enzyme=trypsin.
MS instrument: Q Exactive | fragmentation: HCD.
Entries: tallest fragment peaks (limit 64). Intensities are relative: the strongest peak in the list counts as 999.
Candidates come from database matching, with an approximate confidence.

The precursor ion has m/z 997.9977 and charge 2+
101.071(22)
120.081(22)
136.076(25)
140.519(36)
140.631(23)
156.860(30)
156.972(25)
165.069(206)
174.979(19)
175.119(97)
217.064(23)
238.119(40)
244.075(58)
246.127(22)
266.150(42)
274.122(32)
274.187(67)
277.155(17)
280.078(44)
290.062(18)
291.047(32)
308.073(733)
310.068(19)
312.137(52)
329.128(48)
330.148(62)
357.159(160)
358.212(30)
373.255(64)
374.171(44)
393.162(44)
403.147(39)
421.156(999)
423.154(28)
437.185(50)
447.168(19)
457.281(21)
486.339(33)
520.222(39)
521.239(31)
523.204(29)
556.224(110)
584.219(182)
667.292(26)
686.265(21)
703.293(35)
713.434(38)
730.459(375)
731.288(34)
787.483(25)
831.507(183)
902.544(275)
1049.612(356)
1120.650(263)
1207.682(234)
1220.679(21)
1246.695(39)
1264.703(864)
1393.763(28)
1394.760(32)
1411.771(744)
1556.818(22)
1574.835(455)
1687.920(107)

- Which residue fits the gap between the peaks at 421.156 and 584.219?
  The observed gap, 163.063, agrees with the residue mass of tyrosine (Y), 163.063.

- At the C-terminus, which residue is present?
  That is arginine (R).

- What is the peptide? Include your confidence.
  M(ox)C(cam)LYFGSAFATPFLVVR (prob. 99%)

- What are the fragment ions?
  - imm F, 120.081
- imm Y, 136.076
- y1+, 175.119
- b2-CH4SO+, 244.075
- internal-C(cam)L-CO, 246.127
- internal-C(cam)L, 274.122
- y2+, 274.187
- internal-LY, 277.155
- a2+, 280.078
- b2-H2O+, 290.062
- b2+, 308.073
- b3-CH4SO+, 357.159
- internal-PFL, 358.212
- y3+, 373.255
- a3+, 393.162
- b3-H2O+, 403.147
- b3+, 421.156
- internal-C(cam)LY, 437.185
- internal-PFLV, 457.281
- y4+, 486.339
- b4-CH4SO+, 520.222
- a4+, 556.224
- b4+, 584.219
- b5-CH4SO+, 667.292
- a5+, 703.293
- y6-NH3+, 713.434
- y6+, 730.459
- b5+, 731.288
- y7+, 831.507
- y8+, 902.544
- y9+, 1049.612
- y10+, 1120.650
- y11+, 1207.682
- y12-H2O+, 1246.695
- y12+, 1264.703
- y13-H2O+, 1393.763
- y13-H2O+ iso1, 1394.760
- y13+, 1411.771
- y14-H2O+, 1556.818
- y14+, 1574.835
- y15+, 1687.920

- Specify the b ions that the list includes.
  b2, b3, b4 and b5.